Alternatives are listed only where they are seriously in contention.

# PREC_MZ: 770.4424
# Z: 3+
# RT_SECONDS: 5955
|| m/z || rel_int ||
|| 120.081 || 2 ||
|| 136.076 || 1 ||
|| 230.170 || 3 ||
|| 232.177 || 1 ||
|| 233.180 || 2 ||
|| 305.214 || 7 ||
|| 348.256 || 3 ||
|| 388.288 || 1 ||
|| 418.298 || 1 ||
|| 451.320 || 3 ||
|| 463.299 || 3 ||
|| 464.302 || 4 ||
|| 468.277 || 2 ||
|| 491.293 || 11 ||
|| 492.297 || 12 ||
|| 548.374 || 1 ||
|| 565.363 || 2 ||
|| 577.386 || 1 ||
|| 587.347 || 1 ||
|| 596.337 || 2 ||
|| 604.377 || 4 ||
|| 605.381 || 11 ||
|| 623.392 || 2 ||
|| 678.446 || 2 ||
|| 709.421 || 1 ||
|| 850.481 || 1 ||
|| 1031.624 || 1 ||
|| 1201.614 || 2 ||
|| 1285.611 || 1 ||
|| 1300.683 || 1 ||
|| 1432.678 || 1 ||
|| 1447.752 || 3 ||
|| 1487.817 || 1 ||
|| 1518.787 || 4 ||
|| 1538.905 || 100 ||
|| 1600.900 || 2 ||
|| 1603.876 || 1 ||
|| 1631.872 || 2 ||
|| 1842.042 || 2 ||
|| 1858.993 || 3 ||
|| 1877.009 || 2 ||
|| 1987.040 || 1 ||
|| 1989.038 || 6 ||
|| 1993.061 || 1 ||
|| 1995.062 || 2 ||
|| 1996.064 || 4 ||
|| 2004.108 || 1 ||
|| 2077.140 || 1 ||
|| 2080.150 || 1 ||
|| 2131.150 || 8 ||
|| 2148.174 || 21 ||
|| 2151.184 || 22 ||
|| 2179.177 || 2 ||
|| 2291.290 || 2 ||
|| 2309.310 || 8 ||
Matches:
1. (tmtpro)-YQILNNEVFAILNK(tmtpro) with a sodium ion in place of a proton (+21.982 Da); the site is not settled [40%]
2. another sequence or form [60%]
Observed mass: 2308.305 Da
Peak identities:
ion	m/z
imm(F)	120.081
imm(Y)	136.076
tag ion	305.214
y1	451.320
b1	468.277
y2	565.363
b2	596.337
y3	678.446
b3	709.421
b7	1201.614
b8	1300.683
b9	1447.752
y10	1487.817
b10	1518.787
y11	1600.900
a11	1603.876
b11	1631.872
y13	1842.042
b13	1858.993
p	2309.310

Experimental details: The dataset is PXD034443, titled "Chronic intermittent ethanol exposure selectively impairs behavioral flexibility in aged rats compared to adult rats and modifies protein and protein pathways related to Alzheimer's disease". Sample from Rattus norvegicus. Recorded for this sample: material: hippocampus; time: aged (70 weeks old at start); tmt mix: ethanol gavage and water gavage rats; fraction: 18. Peptides were produced with trypsin as the protease. Instrument | Q Exactive HF.